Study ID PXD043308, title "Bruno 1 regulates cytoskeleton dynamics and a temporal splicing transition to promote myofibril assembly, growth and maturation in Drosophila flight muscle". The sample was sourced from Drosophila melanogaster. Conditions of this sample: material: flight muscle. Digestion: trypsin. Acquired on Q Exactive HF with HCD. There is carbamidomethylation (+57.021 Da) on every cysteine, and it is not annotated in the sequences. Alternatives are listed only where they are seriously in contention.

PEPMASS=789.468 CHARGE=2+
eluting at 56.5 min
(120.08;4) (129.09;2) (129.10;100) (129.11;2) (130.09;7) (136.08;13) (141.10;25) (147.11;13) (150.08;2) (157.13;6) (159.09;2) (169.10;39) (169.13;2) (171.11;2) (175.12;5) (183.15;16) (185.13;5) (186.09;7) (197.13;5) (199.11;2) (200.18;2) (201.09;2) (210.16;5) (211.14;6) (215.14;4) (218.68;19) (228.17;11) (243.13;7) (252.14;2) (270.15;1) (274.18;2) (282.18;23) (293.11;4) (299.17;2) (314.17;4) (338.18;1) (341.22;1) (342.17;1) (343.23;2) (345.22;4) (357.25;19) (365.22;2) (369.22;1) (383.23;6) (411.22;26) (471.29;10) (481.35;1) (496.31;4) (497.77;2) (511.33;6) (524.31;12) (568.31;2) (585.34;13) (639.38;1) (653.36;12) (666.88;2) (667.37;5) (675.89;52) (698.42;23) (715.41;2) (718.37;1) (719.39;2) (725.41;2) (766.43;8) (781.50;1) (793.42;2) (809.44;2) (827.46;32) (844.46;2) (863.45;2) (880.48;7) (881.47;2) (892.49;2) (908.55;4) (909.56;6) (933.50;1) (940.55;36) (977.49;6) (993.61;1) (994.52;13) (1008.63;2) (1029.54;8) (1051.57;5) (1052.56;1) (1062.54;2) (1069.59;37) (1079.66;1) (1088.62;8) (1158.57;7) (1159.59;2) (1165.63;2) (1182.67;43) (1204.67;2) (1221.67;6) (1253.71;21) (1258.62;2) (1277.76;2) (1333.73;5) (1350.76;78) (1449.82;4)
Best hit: KVPALELELNNPIK
ID confidence: 0.99
Elemental formula: C72H124N18O21 | Monoisotopic mass: 1576.9188 Da | Intensity explained: 75% | Precursor neutral mass: 1576.921 Da | Stretches of unproven order: P12-I13
Annotated peaks: y1-H2O (129.10) | y1-NH3 (130.09) | internal-PA-CO (141.10) | y1 (147.11) | internal-AL-CO (157.13) | internal-PA (169.10) | internal-VP-CO (169.13) | internal-AL (185.13) | internal-VP (197.13) | a2 (200.18) | b2-H2O (210.16) | b2-NH3 (211.14) | internal-LE-CO (215.14) | b2 (228.17) | internal-LE (243.13) | internal-PAL (282.18) | internal-ALE (314.17) | y3 (357.25) | internal-PALE (411.22) | y4 (471.29) | internal-PALEL (524.31) | y5-NH3 (568.31) | y5 (585.34) | y12-H2O++ (666.88) | y12-NH3++ (667.37) | y12++ (675.89) | y6 (698.42) | y7 (827.46) | y8 (940.55) | b9 (993.61) | y9-H2O (1051.57) | y9-NH3 (1052.56) | y9 (1069.59) | y10 (1182.67) | b11-NH3 (1204.67) | b11 (1221.67) | y11 (1253.71) | y12-NH3 (1333.73) | y12 (1350.76) | y13 (1449.82)
Likely interfering peptide: GAYEEGQEQLEAVR, charge 2, m/z 789.87; its peaks: y1 (175.12) | y3 (345.22) | y6 (715.41) | y7 (844.46) | y9 (1029.54)